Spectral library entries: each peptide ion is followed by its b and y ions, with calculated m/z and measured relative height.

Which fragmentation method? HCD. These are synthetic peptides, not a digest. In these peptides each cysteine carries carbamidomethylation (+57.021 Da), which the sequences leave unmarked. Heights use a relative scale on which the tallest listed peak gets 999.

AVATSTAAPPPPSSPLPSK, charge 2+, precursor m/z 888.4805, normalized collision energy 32
  147.11 32 (y1+)
  171.11 32 (b2+)
  234.14 18 (y2+)
  242.15 36 (b3+)
  331.20 185 (y3+)
  343.20 26 (b4+)
  430.23 12 (b5+)
  444.28 11 (y4+)
  503.78 26 (y10++)
  531.28 14 (b6+)
  541.33 108 (y5+)
  552.31 31 (y11++)
  602.31 28 (b7+)
  628.37 54 (y6+)
  673.35 12 (b8+)
  715.40 17 (y7+)
  770.40 47 (b9+)
  812.45 81 (y8+)
  909.50 326 (y9+)
  1006.56 999 (y10+)
  1103.61 403 (y11+)
  1174.65 47 (y12+)
  1245.68 9 (y13+)

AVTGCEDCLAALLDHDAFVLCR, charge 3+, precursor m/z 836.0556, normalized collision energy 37
  171.11 742 (b2+)
  175.12 999 (y1+)
  272.16 153 (b3+)
  335.15 123 (y2+)
  448.23 300 (y3+)
  509.25 225 (y8++)
  547.30 184 (y4+)
  623.31 132 (y10++)
  679.85 103 (y11++)
  694.37 246 (y5+)
  715.37 170 (y12++)
  750.89 222 (y13++)
  765.41 533 (y6+)
  807.43 137 (y14++)
  880.43 418 (y7+)
  1017.49 763 (y8+)
  1132.52 416 (y9+)
  1245.60 441 (y10+)
  1358.69 284 (y11+)
  1429.73 274 (y12+)
  1500.76 235 (y13+)

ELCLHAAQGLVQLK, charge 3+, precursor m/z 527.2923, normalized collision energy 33
  147.11 620 (y1+)
  243.13 284 (b2+)
  244.17 999 (y4++)
  260.20 490 (y2+)
  388.26 306 (y3+)
  487.32 641 (y4+)
  532.81 251 (y10++)
  589.36 143 (y11++)
  600.41 146 (y5+)
  657.43 643 (y6+)
  669.37 555 (y12++)
  785.49 69 (y7+)
  795.38 75 (b7+)
  856.53 147 (y8+)
  927.56 215 (y9+)
  980.46 56 (b9+)

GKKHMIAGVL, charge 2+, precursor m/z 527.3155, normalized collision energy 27
  132.10 112 (y1+)
  186.12 43 (b2+)
  231.17 61 (y2+)
  288.19 17 (y3+)
  314.22 36 (b3+)
  348.20 22 (b6++)
  359.23 22 (y4+)
  383.72 55 (b7++)
  412.23 99 (b8++)
  451.28 13 (b4+)
  461.77 999 (b9++)
  472.31 11 (y5+)
  582.32 36 (b5+)
  603.35 9 (y6+)
  695.40 115 (b6+)
  740.41 45 (y7+)
  766.44 102 (b7+)
  823.46 128 (b8+)
  868.51 51 (y8+)
  922.53 144 (b9+)

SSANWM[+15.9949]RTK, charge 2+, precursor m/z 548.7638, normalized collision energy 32
  147.11 748 (y1+)
  175.07 840 (b2+)
  246.11 198 (b3+)
  248.16 192 (y2+)
  276.15 112 (y4++)
  360.15 344 (b4+)
  369.19 147 (y5++)
  404.26 406 (y3+)
  426.21 677 (y6++)
  461.73 999 (y7++)
  505.25 602 (y8++)
  546.23 152 (b5+)
  551.30 566 (y4+)
  737.38 799 (y5+)
  851.42 629 (y6+)
  922.46 498 (y7+)

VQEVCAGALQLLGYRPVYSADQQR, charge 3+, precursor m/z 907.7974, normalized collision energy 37
  175.12 399 (y1+)
  228.13 999 (b2+)
  303.18 80 (y2+)
  357.18 768 (b3+)
  431.24 996 (y3+)
  546.26 40 (y4+)
  610.31 48 (y10++)
  704.33 53 (y6+)
  720.35 169 (y12++)
  776.90 100 (y13++)
  833.44 100 (y14++)
  867.40 57 (y7+)
  897.47 106 (y15++)
  954.01 190 (y16++)
  989.53 117 (y17++)
  1018.04 658 (y18++)
  1053.56 454 (y19++)
  1063.52 387 (y9+)
  1133.57 941 (y20++)
  1183.11 394 (y21++)
  1247.63 649 (y22++)

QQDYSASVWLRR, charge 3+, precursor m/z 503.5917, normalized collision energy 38
  175.12 999 (y1+)
  315.70 173 (y4++)
  365.23 80 (y5++)
  408.75 211 (y6++)
  444.26 312 (y7++)
  487.78 754 (y8++)
  569.31 769 (y9++)
  626.83 523 (y10++)
  630.38 92 (y4+)
  667.83 48 (b11++)

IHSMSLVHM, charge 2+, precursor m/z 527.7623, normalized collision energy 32
  150.06 153 (y1+)
  251.15 695 (b2+)
  287.12 999 (y2+)
  338.18 92 (b3+)
  386.19 110 (y3+)
  453.24 39 (b8++)
  471.22 510 (y8++)
  556.25 127 (b5+)
  586.30 69 (y5+)
  669.34 105 (b6+)
  717.34 87 (y6+)
  768.41 123 (b7+)
  804.37 496 (y7+)
  941.43 57 (y8+)

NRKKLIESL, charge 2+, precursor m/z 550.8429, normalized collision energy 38
  132.10 832 (y1+)
  219.13 931 (y2+)
  264.17 112 (b4++)
  271.15 264 (b2+)
  320.72 578 (b5++)
  377.26 513 (b6++)
  399.25 289 (b3+)
  441.78 688 (b7++)
  485.30 324 (b8++)
  527.34 553 (b4+)
  640.43 999 (b5+)
  753.51 658 (b6+)
  882.55 451 (b7+)

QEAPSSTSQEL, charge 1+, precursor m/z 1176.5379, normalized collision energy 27
  258.11 55 (b2+)
  261.14 21 (y2+)
  329.15 98 (b3+)
  389.20 51 (y3+)
  476.24 41 (y4+)
  513.23 53 (b5+)
  577.28 31 (y5+)
  600.26 38 (b6+)
  664.31 40 (y6+)
  701.31 86 (b7+)
  751.35 17 (y7+)
  788.34 139 (b8+)
  848.40 999 (y8+)
  916.40 103 (b9+)
  919.44 391 (y9+)
  1045.44 114 (b10+)

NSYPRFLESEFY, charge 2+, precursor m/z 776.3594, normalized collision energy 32
  182.08 327 (y1+)
  202.08 163 (b2+)
  329.15 464 (y2+)
  365.15 168 (b3+)
  383.19 5 (b6++)
  439.73 9 (b7++)
  504.25 28 (b8++)
  547.77 13 (b9++)
  594.29 12 (y9++)
  612.29 5 (b10++)
  618.30 42 (b5+)
  765.37 43 (b6+)
  878.45 104 (b7+)
  1007.49 275 (b8+)
  1090.52 12 (y8+)
  1094.53 172 (b9+)
  1187.57 322 (y9+)
  1223.57 999 (b10+)
  1350.64 59 (y10+)
  1370.64 105 (b11+)
  1437.67 8 (y11+)

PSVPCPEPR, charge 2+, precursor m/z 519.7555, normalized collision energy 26
  175.12 4 (y1+)
  185.09 159 (b2+)
  272.17 93 (y2+)
  284.16 185 (b3+)
  329.65 2 (y5++)
  378.18 203 (y6++)
  381.21 7 (b4+)
  427.71 63 (y7++)
  498.27 65 (y4+)
  541.24 9 (b5+)
  658.30 33 (y5+)
  755.35 999 (y6+)
  767.34 23 (b7+)
  854.42 67 (y7+)
  941.45 75 (y8+)